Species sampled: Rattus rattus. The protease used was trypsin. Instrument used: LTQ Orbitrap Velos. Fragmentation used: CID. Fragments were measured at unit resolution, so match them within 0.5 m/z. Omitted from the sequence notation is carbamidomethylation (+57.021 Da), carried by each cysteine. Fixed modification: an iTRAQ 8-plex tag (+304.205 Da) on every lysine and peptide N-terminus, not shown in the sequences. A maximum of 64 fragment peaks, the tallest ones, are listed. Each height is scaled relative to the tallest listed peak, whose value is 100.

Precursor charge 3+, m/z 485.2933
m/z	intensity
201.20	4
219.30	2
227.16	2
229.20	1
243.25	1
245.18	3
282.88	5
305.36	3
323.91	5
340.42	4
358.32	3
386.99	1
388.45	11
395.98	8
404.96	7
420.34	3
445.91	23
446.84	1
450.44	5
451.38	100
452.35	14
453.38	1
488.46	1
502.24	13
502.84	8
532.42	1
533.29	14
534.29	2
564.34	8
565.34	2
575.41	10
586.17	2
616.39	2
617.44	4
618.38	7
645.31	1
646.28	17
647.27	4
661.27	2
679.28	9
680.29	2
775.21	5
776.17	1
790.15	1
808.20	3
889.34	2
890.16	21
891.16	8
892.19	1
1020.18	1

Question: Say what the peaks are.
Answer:
- y1, 451.38
- y2, 564.34
- y2^2+, 282.88
- y3, 679.28
- y4, 808.20
- y4^2+, 404.96
- b2, 533.29
- b3, 646.28
- b4, 775.21
- b4^2+, 388.45
- b5, 890.16
- b5^2+, 445.91
- b6^2+, 502.24
- a3, 618.38
- y1 13C, 452.35
- b2 13C, 534.29
- y2 13C, 565.34
- b3 13C, 647.27
- y3 13C, 680.29
- b4 13C, 776.17
- b5 13C, 891.16

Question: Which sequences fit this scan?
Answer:
* DLLEDLK (highly likely, 95%)

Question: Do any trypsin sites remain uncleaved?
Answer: No missed sites.

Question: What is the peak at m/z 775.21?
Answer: Peak m/z 775.21 -> b4: the first 4 residues (DLLE), charge 1+.

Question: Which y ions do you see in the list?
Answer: y1, y2, y3 and y4.

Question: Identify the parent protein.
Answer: Annexin A4 (Anxa4, P55260, Rattus norvegicus), residues 63 to 69; number of other genes with the same peptide: 2.